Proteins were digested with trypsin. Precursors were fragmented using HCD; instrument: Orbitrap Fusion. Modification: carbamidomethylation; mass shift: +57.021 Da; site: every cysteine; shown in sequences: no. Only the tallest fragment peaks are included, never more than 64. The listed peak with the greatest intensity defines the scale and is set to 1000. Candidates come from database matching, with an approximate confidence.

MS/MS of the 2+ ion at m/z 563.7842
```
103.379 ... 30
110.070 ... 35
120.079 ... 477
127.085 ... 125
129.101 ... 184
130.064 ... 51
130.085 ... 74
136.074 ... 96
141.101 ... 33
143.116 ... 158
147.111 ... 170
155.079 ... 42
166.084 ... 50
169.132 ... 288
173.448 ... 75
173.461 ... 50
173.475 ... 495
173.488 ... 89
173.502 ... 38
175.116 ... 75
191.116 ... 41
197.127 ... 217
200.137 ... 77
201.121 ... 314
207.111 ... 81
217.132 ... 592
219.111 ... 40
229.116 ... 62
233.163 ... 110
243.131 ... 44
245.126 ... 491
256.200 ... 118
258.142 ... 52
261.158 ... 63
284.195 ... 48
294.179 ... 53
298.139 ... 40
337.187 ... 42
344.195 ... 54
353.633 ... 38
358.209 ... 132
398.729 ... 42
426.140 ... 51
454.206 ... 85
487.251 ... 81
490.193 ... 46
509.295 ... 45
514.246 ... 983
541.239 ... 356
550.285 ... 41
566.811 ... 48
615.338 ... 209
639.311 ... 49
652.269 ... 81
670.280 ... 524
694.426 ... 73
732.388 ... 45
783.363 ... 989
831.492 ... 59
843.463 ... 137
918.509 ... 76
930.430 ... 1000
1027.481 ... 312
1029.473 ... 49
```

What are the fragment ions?
147.111 [y1 +K], 294.179 [y2 +F], 454.206 [y3 +C], 541.239 [y4 +S], 670.280 [y5 +E], 783.363 [y6 +L], 930.430 [y7 +F], 1027.481 [y8 +P], 514.246 [y8++], 197.127 [b2 +VP], 344.195 [b3 +F], 129.101 [y1-H2O], 130.085 [y1-NH3], 652.269 [y5-H2O], 169.132 [a2], 217.132 [int(PF-CO)], 233.163 [int(FL-CO)], 243.131 [int(LE)], 245.126 [int(PF)], 261.158 [int(FL)], 358.209 [int(PFL)], 487.251 [int(PFLE)], 490.193 [int(LESC)], 120.079 [imm(F)]

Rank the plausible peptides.
VPFLESCFK (confident)

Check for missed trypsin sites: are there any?
Missed cleavages: none.

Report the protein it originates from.
Cytosolic sulfotransferase 3 (H4Q32_006785, A0ABQ8MED1), residues 725 to 733 (other genes whose proteins hold it: 1).

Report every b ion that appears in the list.
b2 and b3.

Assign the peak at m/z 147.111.
Assignment for m/z 147.111: y1, i.e. the last residue (K), charge 1+.